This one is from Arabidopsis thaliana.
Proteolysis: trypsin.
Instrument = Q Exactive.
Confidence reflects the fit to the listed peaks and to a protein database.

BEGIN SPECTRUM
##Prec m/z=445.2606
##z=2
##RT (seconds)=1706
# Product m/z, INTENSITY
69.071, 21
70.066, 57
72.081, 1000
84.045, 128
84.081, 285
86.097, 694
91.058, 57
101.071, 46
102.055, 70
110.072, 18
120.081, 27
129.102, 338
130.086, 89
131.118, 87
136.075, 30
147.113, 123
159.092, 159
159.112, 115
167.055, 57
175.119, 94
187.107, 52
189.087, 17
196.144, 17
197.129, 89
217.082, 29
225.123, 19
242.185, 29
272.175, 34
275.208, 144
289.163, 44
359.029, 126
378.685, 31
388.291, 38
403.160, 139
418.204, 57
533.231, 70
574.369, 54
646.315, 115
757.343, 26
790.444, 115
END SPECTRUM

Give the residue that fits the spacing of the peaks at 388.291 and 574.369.
The peaks are 186.078 apart, matching tryptophan (W) with residue mass 186.079.

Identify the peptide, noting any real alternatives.
* VSEWIKK [confident, 99%]

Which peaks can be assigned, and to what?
{"72.081": "immonium V", "84.045": "immonium E-H2O", "84.081": "immonium K-NH3", "86.097": "immonium L/I", "102.055": "immonium E", "129.102": "y1-H2O", "130.086": "y1-NH3", "147.113": "y1", "159.092": "immonium W", "159.112": "a2", "187.107": "b2", "189.087": "int. SE-CO", "217.082": "int. SE", "242.185": "int. IK", "275.208": "y2", "388.291": "y3", "403.160": "int. SEW", "574.369": "y4", "790.444": "y6"}

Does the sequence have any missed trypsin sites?
1, namely after K6.

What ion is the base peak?
The ion observed at m/z 72.081 is immonium V. It represents the immonium ion of valine.

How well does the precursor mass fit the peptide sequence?
Referenced to the computed m/z of 445.2607, the error is -0.3 ppm.